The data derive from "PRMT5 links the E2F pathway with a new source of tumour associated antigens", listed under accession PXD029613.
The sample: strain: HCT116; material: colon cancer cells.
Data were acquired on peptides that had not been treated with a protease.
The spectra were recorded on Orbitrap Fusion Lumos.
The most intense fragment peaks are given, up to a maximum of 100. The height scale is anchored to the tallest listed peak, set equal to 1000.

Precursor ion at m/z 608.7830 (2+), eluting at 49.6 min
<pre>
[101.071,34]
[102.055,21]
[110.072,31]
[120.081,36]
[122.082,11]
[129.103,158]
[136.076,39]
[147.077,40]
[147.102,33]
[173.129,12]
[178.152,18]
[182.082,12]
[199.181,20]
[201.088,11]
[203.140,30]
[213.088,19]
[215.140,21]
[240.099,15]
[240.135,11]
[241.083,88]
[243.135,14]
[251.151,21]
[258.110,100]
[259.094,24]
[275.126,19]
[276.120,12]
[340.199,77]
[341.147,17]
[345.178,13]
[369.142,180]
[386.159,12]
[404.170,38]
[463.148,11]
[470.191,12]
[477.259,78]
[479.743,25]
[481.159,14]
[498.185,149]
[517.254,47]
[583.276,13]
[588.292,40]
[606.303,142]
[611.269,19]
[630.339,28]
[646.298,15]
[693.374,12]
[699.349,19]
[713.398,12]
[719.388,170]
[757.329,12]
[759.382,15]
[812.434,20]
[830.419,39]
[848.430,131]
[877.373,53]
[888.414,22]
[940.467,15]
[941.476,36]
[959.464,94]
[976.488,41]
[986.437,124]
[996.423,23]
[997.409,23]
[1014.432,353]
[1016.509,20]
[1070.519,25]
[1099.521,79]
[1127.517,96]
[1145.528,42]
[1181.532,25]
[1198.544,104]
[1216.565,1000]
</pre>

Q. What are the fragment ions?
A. 203.140 is y2 +LA, 340.199 is y3 +H, 477.259 is y4 +H, 606.303 is y5 +E, 719.388 is y6 +I, 848.430 is y7 +E, 976.488 is y8 +Q, 241.083 is b2 +(pyro)-QE, 369.142 is b3 +Q, 498.185 is b4 +E, 611.269 is b5 +I, 877.373 is b7 +EH, 1014.432 is b8 +H, 1127.517 is b9 +L, 588.292 is y5-H2O, 830.419 is y7-H2O, 959.464 is y8-NH3, 479.743 is y8-H2O²⁺, 481.159 is b4-NH3, 996.423 is b8-H2O, 997.409 is b8-NH3, 213.088 is a2, 341.147 is a3, 470.191 is a4, 583.276 is a5, 986.437 is a8, 1099.521 is a9, 1216.565 is p, 215.140 is internal-EI-CO, 240.099 is internal-EQ-H2O, 243.135 is internal-EI, 251.151 is internal-HL, 258.110 is internal-EQ, 275.126 is internal-HH, 386.159 is internal-EHH-H2O, 404.170 is internal-EHH, 517.254 is internal-IEHH, 101.071 is imm(Q), 102.055 is imm(E), 110.072 is imm(H)

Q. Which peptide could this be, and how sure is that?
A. {"(pyro)-QEQEIEHHLA": 0.99}

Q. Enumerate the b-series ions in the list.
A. b2, b3, b4, b5, b7, b8 and b9.